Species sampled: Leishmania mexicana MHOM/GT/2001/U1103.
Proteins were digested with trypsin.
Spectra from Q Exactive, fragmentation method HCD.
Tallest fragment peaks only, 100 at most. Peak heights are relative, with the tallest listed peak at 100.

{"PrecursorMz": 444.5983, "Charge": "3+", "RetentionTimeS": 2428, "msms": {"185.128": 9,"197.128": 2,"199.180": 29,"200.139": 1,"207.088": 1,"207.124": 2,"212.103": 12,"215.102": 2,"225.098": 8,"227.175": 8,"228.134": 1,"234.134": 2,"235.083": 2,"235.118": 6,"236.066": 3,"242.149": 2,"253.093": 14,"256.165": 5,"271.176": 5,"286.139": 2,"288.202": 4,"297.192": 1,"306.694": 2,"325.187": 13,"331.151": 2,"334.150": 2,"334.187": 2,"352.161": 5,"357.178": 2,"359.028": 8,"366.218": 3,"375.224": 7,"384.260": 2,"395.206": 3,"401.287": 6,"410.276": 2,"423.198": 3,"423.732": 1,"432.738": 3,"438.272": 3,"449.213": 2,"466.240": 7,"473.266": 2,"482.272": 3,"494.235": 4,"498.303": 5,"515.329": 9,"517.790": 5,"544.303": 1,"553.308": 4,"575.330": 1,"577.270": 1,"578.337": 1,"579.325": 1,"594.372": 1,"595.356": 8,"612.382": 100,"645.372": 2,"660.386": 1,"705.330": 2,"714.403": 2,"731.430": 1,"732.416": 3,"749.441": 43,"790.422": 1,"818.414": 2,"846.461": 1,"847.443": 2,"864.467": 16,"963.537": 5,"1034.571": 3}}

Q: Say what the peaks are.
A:
288.202: y2
401.287: y3
515.329: y4
612.382: y5
306.694: y5++
749.441: y6
375.224: y6++
864.467: y7
432.738: y7++
963.537: y8
482.272: y8++
1034.571: y9
517.790: y9++
553.308: y10++
227.175: b2
271.176: y2-NH3
384.260: y3-NH3
498.303: y4-NH3
595.356: y5-NH3
732.416: y6-NH3
846.461: y7-H2O
847.443: y7-NH3
423.732: y7-H2O++
473.266: y8-H2O++
544.303: y10-H2O++
199.180: a2
185.128: internal LA
200.139: internal NI-CO
207.124: internal HP-CO
212.103: internal PN
215.102: internal VD
225.098: internal DH-CO
228.134: internal NI
235.118: internal HP
242.149: internal AAV
253.093: internal DH
256.165: internal LAA
286.139: internal AVD
325.187: internal PNI
352.161: internal VDH
357.178: internal AAVD
423.198: internal AVDH
438.272: internal PNII
449.213: internal VDHP

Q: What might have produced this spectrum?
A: {"ILAAVDHPNIIR": "secure"}

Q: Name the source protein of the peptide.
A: non-specific serine/threonine protein kinase (LMXM_08_29_2570, E9ALG7), residues 70 to 81.

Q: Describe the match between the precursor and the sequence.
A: m/z (calc) = 444.5980; error = +0.7 ppm.

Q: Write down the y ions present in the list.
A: y2, y3, y4, y5, y6, y7, y8, y9 and y10.